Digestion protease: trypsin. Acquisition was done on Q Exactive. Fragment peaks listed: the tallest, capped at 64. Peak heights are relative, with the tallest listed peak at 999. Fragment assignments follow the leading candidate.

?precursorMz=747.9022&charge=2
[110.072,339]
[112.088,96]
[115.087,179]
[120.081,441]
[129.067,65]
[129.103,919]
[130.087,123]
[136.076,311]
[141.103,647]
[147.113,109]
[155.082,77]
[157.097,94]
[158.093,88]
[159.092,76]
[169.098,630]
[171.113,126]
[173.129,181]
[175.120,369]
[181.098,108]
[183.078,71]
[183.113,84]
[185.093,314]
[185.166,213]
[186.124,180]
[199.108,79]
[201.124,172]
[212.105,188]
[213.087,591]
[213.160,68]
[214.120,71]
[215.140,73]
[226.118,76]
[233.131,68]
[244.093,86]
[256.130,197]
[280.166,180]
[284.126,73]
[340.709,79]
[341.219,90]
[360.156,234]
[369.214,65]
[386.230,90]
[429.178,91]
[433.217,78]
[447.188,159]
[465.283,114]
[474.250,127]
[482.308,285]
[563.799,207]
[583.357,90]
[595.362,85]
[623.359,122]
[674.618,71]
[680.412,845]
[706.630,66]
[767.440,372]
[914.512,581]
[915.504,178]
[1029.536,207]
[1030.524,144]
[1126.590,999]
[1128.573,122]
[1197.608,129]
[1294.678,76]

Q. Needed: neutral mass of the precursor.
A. The expression (m/z − 1.00728) × 2 evaluates to 1493.790 Da.

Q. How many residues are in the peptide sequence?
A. It contains 14 residues.

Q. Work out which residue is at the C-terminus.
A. R, arginine.

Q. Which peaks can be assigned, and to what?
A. {"175.120": "y1", "482.308": "y4", "583.357": "y5", "680.412": "y6", "767.440": "y7", "914.512": "y8", "1029.536": "y9", "1126.590": "y10", "563.799": "y10^2+", "1294.678": "y12", "201.124": "b2", "369.214": "b4", "158.093": "y1-17", "465.283": "y4-17", "183.113": "b2-18", "280.166": "b3-18", "173.129": "a2", "341.219": "a4", "141.103": "internal-PA-28", "157.097": "internal-SP-28", "169.098": "internal-PA", "171.113": "internal-PT-28", "181.098": "internal-PT-18", "185.093": "internal-SP", "199.108": "internal-PT", "213.087": "internal-PD", "256.130": "internal-SPA", "284.126": "internal-APD", "360.156": "internal-PDF", "447.188": "internal-PDFS", "112.088": "imm R-17", "120.081": "imm F"}

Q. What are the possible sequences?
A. LSPAPDFSPTPPLR
Estimated probability: 99%